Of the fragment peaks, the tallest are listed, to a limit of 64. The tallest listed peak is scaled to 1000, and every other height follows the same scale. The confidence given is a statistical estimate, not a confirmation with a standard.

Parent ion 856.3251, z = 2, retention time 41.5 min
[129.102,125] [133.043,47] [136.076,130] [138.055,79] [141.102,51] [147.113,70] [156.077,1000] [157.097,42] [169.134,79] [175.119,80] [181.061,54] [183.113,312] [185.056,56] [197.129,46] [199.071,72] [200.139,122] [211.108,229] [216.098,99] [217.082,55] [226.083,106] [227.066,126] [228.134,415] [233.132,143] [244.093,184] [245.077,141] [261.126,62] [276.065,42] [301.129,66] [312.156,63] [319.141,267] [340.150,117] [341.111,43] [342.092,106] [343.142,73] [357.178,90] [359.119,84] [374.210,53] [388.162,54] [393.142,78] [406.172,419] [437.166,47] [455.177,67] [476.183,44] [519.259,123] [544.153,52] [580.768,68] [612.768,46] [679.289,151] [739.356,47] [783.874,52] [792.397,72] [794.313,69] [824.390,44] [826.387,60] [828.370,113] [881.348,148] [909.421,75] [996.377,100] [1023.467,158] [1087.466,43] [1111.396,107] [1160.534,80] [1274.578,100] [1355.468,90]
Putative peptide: LNEDEDDSDC(cam)ISYH
Probability: 99%
Mods: carbamidomethylation on C10
Chemical formula: C68H98N18O32S
Theoretical neutral mass: 1710.6315 Da
Precursor error: +2.4 ppm
Share of listed intensity explained: 64%
Cleavage: one end was not made by the enzyme
Order not shown by the fragments: L1-N2, D4-E5
Peak identities: 133.04 -> imm(C(cam)), 136.08 -> imm(Y), 156.08 -> y1, 200.14 -> a2, 211.11 -> b2-NH3, 216.10 -> int(NE-CO), 217.08 -> int(ED-CO), 226.08 -> int(NE-H2O), 227.07 -> int(ED-H2O), 228.13 -> b2, 244.09 -> int(NE), 245.08 -> int(ED), 276.07 -> int(DC(cam)), 301.13 -> y2-H2O, 319.14 -> y2, 340.15 -> b3-NH3, 341.11 -> int(NED-H2O), 357.18 -> b3, 359.12 -> int(NED), 388.16 -> y3-H2O, 406.17 -> y3, 455.18 -> b4-NH3, 476.18 -> int(SDC(cam)I), 519.26 -> y4, 679.29 -> y5, 794.31 -> y6, 881.35 -> y7, 996.38 -> y8, 1111.40 -> y9, 1355.47 -> y11

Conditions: Digestion was done with trypsin. Run on Q Exactive, fragmented with HCD.